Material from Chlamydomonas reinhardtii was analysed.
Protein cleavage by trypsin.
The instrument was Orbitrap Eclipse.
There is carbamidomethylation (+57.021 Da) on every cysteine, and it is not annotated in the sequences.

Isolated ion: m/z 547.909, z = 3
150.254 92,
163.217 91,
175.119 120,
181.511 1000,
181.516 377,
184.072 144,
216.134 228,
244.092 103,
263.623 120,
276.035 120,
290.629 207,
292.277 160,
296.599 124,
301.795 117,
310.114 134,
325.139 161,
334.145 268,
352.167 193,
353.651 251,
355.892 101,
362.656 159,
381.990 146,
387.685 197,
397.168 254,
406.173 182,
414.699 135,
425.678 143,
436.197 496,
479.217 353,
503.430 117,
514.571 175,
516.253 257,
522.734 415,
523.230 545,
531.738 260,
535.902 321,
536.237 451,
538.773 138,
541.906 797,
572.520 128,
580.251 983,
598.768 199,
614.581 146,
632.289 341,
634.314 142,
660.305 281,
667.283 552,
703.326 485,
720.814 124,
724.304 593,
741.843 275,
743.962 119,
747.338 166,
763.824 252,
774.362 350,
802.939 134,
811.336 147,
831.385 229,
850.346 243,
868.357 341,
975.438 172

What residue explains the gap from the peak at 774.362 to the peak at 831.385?
They sit 57.023 apart, and that matches glycine (G) (residue mass 57.021).

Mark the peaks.
m/z 580.251: y6
m/z 541.906: precursor-H2O^3
m/z 724.304: y8
m/z 667.283: y7
m/z 523.230: y5
m/z 436.197: y4
m/z 703.326: b7
m/z 522.734: b12-H2O^2
m/z 479.217: b11-H2O^2
m/z 774.362: b8
m/z 868.357: y10
m/z 632.289: b6
m/z 660.305: y8-CH4SO
m/z 334.145: y7^2
m/z 531.738: b12^2
m/z 516.253: y6-CH4SO
m/z 397.168: y9-H2O^2
m/z 353.651: y8-H2O^2
m/z 850.346: y10-H2O
m/z 831.385: b9
m/z 216.134: b2
m/z 290.629: y6^2
m/z 387.685: b8^2
m/z 352.167: b7^2
m/z 406.173: y9^2
m/z 975.438: b11
m/z 747.338: y9-CH4SO
m/z 325.139: y7-H2O^2
m/z 362.656: y8^2
m/z 811.336: y9
m/z 425.678: y10-H2O^2
m/z 175.119: y1

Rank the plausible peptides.
SKEDTAAAGSGSGSGM[Oxidation]GR
Reliability: very strong, 99%

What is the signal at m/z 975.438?
m/z 975.438 is b11: the first 11 residues (SKEDTAAAGSG), charge 1+.

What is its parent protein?
Protein kinase domain-containing protein (CHLRE_15g640750v5, A0A2K3CWE4), residues 857 to 874.

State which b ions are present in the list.
b2, b6, b7, b8, b9, b11 and b12.

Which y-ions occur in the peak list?
y1, y4, y5, y6, y7, y8, y9 and y10.